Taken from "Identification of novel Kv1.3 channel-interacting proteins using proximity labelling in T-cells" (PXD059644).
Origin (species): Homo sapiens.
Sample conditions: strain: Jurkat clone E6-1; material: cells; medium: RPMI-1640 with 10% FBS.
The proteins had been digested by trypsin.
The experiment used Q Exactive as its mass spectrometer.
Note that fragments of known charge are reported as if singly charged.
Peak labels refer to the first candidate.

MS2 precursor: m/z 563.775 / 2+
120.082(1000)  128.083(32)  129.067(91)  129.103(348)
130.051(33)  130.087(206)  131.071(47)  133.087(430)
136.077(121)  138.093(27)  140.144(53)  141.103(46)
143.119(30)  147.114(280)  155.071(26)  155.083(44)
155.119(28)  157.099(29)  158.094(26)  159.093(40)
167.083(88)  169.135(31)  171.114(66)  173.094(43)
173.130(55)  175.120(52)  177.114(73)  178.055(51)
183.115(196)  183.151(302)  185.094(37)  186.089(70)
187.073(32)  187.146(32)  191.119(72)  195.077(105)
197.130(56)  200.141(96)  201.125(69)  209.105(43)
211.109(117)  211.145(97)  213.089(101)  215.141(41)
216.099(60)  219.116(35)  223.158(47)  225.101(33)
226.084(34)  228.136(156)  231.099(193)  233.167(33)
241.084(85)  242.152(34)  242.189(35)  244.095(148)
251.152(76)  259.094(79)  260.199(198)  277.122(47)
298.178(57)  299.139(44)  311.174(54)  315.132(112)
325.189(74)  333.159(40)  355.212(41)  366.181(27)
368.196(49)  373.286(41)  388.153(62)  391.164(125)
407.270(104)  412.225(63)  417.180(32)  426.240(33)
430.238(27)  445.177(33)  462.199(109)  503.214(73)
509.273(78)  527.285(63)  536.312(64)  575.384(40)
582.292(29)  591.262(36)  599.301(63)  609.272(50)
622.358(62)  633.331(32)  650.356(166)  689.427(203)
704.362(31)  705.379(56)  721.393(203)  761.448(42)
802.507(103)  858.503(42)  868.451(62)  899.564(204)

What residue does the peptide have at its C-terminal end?
That is lysine (K).

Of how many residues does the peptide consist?
9 residues.

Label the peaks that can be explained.
147.11 [y_1] | 260.20 [y_2] | 407.27 [y_3] | 536.31 [y_4] | 650.36 [y_5] | 721.39 [y_6] | 259.09 [b_2] | 129.10 [y_1-H2O] | 130.09 [y_1-NH3] | 242.19 [y_2-H2O] | 633.33 [y_5-NH3] | 704.36 [y_6-NH3] | 241.08 [b_2-H2O] | 388.15 [b_3-H2O] | 231.10 [a_2] | 315.13 [internal ANE] | 333.16 [internal FAN] | 391.16 [internal NEF] | 462.20 [internal EFAN] | 120.08 [immonium F]

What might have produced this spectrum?
EEFANEFLK
Assignment confidence: 0.99

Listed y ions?
y1, y2, y3, y4, y5 and y6.

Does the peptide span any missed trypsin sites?
The peptide contains none.